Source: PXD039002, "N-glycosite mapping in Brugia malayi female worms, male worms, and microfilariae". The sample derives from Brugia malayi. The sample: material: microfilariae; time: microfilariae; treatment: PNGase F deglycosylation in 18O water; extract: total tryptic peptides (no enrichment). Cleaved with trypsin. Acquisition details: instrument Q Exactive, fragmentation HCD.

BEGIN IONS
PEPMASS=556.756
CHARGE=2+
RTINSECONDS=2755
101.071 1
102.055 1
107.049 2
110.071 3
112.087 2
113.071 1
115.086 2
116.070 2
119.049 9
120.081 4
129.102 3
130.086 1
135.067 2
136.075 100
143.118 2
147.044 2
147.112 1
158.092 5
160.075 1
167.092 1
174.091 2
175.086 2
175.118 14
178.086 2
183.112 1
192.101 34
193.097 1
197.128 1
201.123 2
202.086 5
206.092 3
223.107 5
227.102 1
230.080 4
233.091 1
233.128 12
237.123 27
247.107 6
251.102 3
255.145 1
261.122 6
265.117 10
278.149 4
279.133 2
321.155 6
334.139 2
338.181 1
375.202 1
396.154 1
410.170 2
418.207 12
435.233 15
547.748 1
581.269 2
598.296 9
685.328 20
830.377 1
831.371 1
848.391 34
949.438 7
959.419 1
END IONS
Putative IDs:
1. YTYSYPYR [secure, 99%]
PTMs: none; Theoretical neutral mass: 1111.4975 Da; Explained intensity: 73%; Precursor neutral mass: 1111.497 Da; Residues whose order the peaks leave open: none
Labelled peaks: Y immonium (136.08); y6 (848.39); a2 (237.12); y5 (685.33); y3 (435.23); y1 (175.12); y3-NH3 (418.21); internal YP-CO (233.13); b2 (265.12); y4 (598.30); y7 (949.44); y2-NH3 (321.16); b2-H2O (247.11); internal YP (261.12); internal YS-CO (223.11); y1-NH3 (158.09); internal YS (251.10); R-NH3 immonium (112.09); b3-H2O (410.17); y4-NH3 (581.27); p-H2O 2+ (547.75); internal YS-H2O (233.09); y6-NH3 (831.37); y2 (338.18); y6-H2O (830.38)